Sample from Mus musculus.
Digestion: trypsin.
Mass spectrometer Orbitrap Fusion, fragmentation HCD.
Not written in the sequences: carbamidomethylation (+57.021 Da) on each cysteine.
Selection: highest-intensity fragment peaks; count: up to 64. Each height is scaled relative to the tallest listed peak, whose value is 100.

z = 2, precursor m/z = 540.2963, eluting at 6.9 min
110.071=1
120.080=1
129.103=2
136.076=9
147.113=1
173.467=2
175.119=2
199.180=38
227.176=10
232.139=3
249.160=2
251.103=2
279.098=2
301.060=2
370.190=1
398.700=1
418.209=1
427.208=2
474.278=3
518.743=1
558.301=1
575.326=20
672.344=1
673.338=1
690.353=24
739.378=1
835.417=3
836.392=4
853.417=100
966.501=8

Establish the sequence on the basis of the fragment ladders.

Charge 2+ and m/z 540.2963 put the neutral mass of the precursor at 1078.578 Da.

y ladder as read from the C-terminus, with water plus a proton (19.018) as the base:
y1 175.119: +156.101 = R
y2 232.139: +57.020 = G
y? 474.278: +242.139 = a gap that may be E + L/I, or K + N (this step gives no order)
y? 575.326: +101.048 = T
y? 690.353: +115.027 = D
y? 853.417: +163.064 = Y
y? 966.501: +113.084 = L/I
The last y ion falls 113.08 short of MH+, which corresponds to L/I

These singly charged ions give only part of the sequence: LLYDT<242.139>GR. Each L may be isoleucine.

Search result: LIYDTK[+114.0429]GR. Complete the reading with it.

242.139 Da is K[+114.0429], whose residues add up to 242.138.
The peptide's calculated mass is 1078.577 Da.

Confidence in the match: confident
Marked peaks:
853.42 → y6+
199.18 → a2+
690.35 → y5+
575.33 → y4+
227.18 → b2+
136.08 → immonium Y
966.50 → y7+
836.39 → y6-NH3+
232.14 → y2+
474.28 → y3+
427.21 → y6++
175.12 → y1+
279.10 → int(YD)
251.10 → int(YD-CO)
558.30 → y4-NH3+
672.34 → y5-H2O+
418.21 → y6-H2O++